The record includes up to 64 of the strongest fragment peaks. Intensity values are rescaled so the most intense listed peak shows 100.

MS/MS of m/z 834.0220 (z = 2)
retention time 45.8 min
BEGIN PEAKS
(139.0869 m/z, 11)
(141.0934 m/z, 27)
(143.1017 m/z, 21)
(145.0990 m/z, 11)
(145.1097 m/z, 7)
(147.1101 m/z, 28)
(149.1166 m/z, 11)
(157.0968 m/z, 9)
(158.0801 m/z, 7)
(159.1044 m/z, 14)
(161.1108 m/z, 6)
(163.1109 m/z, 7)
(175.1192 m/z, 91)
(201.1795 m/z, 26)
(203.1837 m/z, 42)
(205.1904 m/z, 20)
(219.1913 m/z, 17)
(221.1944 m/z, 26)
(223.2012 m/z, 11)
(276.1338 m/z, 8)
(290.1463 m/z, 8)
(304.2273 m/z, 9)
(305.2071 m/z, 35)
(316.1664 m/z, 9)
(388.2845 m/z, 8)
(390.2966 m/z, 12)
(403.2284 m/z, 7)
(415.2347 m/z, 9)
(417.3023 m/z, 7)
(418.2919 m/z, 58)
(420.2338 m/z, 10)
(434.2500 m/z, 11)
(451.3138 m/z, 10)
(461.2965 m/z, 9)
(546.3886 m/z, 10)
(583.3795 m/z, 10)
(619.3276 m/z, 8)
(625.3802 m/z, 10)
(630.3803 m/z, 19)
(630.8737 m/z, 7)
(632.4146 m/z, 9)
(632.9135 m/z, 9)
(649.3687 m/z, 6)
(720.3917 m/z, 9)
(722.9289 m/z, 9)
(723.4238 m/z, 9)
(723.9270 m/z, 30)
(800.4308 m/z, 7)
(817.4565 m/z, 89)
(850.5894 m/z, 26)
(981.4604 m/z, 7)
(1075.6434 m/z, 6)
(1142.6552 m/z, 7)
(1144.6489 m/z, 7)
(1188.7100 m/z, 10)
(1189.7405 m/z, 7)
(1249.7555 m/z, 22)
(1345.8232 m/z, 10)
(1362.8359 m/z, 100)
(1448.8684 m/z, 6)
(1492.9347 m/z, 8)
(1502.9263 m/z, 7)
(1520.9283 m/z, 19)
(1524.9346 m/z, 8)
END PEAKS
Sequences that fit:
#1 [+304.2054]-LK[+304.2054]PAFVLDR | 99%
Monoisotopic mass: 1666.0391 Da
Intensity explained: 36%
Backbone bonds with an ion: 8 of 8
Residues whose order the peaks leave open: none
Explained peaks: y1 175.1192 | y2 290.1463 | y3 403.2284 | y5 649.3687 | y6 720.3917 | y7 817.4565 | y8 1249.7555 | y8++ 625.3802 | b1 418.2919 | b2 850.5894 | b5++ 583.3795 | b6++ 632.9135 | b8 1492.9347 | y7-NH3 800.4308 | a1 390.2966 | PAF internal 316.1664 | PAFV internal 415.2347

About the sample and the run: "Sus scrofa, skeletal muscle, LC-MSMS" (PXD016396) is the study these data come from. The sample originates from Sus scrofa domesticus. Digestion of the proteins employed trypsin. Note that the data were acquired on Orbitrap Fusion with HCD fragmentation.